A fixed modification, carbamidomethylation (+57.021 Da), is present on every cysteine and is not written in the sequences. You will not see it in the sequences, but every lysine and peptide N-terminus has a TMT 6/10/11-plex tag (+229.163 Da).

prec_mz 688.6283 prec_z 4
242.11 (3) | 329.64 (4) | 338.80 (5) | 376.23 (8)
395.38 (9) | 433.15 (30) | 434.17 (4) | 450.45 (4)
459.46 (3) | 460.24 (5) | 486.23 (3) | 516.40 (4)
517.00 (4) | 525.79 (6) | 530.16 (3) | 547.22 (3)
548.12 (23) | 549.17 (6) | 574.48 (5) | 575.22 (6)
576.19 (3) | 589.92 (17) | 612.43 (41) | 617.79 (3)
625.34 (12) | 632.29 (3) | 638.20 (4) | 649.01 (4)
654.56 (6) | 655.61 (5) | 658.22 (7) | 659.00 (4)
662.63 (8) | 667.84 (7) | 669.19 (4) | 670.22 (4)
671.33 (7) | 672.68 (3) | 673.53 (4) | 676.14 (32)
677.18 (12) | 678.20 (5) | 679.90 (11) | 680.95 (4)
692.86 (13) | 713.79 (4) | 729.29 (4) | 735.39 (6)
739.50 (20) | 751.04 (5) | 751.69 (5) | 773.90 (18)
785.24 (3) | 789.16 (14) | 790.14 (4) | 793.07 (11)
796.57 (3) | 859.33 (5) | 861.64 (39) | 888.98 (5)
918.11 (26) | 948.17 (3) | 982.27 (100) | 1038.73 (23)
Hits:
* EHLVQTLQAEVDELQIQDGK: secure
Molecular formula: C114[13C]8H201N29[15N]2O40 | Matched intensity: 60% | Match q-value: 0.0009
Peak assignments: b15++ (982.27), b13++ (861.64), y4+ (676.14), y2+ (433.15), b14++ (918.11), b16++ (1038.73), y3+ (548.12), b11++ (739.50), b8++ (589.92), y5+ (789.16), y4+ 13C (677.18), b9++ (625.34), y5++ (395.38), y1+ (376.23), y4-H2O+ (658.22), y3+ 13C (549.17), y11++ (751.69), y2+ 13C (434.17), y5+ 13C (790.14), y3-H2O+ (530.16)

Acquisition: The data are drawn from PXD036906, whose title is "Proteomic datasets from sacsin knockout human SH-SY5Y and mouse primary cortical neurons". Sample: Mus musculus. Enzyme used for proteolysis: trypsin. Fragment ions were generated by CID. The fragment scans are low resolution (about ±0.5 m/z).